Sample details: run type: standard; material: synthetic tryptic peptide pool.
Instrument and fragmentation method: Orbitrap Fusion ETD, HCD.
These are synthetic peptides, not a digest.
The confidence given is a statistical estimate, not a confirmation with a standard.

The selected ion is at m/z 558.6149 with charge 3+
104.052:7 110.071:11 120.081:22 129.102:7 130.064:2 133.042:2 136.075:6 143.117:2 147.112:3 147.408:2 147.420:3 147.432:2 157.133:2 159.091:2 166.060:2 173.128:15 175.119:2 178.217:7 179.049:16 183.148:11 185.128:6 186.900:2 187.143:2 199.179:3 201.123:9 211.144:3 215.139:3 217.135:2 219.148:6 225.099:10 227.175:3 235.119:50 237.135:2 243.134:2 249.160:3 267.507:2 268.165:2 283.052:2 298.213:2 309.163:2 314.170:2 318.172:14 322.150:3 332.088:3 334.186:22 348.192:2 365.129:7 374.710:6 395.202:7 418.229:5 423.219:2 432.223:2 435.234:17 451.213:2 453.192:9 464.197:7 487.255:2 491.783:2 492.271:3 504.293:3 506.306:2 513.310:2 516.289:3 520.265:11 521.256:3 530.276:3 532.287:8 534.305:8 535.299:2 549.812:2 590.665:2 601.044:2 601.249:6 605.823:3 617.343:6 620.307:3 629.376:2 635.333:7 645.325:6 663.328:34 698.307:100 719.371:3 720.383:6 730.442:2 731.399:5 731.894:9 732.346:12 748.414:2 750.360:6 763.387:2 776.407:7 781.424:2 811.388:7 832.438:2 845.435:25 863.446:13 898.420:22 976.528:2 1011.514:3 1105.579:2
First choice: MPHSPLISIPHVWC[Carbamidomethyl]
Estimated confidence: confident, 99%
Mods: carbamidomethylation on C14 | Error: +0.6 ppm | Backbone bonds with an ion: 9 of 13
Annotation: 104.05 [Imm-M] | 110.07 [Imm-H] | 133.04 [Imm-C(cam)] | 159.09 [Imm-W] | 173.13 [IS-CO internal] | 179.05 [y1] | 183.15 [PL-CO internal] | 199.18 [LI-CO internal] | 201.12 [IS internal] | 211.14 [PL internal] | 225.10 [HS internal] | 227.18 [LI internal] | 235.12 [PH internal] | 237.14 [HV internal] | 322.15 [PHS internal] | 334.19 [PHV internal] | 365.13 [y2] | 423.22 [b8-H2O²⁺] | 432.22 [b8²⁺] | 435.23 [HSPL internal] | 453.19 [b4] | 464.20 [y3] | 520.27 [PHVW internal] | 532.29 [PHSPL internal] | 601.25 [y4] | 605.82 [b11²⁺] | 635.33 [a6] | 645.33 [b6-H2O] | 663.33 [b6] | 698.31 [y5] | 748.41 [a7] | 776.41 [b7] | 811.39 [y6] | 845.44 [b8-H2O] | 863.45 [b8] | 898.42 [y7] | 976.53 [b9] | 1011.51 [y8]